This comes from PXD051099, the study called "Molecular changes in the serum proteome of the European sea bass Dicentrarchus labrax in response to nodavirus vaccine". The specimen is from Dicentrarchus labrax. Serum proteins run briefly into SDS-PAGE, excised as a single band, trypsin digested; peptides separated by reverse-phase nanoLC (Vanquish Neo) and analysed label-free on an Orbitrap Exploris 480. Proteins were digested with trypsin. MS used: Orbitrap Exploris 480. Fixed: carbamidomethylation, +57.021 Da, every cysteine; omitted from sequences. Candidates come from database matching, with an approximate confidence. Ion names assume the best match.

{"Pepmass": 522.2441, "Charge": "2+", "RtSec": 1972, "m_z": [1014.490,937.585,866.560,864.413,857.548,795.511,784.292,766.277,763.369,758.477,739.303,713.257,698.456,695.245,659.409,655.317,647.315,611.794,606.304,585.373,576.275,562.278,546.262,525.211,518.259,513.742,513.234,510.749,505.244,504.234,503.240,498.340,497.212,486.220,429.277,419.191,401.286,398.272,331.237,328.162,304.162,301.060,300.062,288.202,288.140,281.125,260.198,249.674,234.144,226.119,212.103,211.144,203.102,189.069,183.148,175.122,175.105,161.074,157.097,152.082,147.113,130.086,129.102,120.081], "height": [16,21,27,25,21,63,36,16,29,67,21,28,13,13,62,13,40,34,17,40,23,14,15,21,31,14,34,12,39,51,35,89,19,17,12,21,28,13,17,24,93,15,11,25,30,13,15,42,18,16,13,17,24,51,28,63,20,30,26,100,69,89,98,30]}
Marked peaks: 147.113 is y(1) +K; 260.198 is y(2) +L; 331.237 is y(3) +A; 763.369 is y(7); 864.413 is y(8) +T; 281.125 is b(2) +(ac)-HT; 713.257 is b(6); 784.292 is b(7) +A; 129.102 is y(1)-H2O; 130.086 is y(1)-NH3; 695.245 is b(6)-H2O; 766.277 is b(7)-H2O; 152.082 is a(1); 513.234 is parent-H2O++
Sequence: (ac)-HTADMDALK
Match probability: 80%
Precursor neutral mass: 1042.474 Da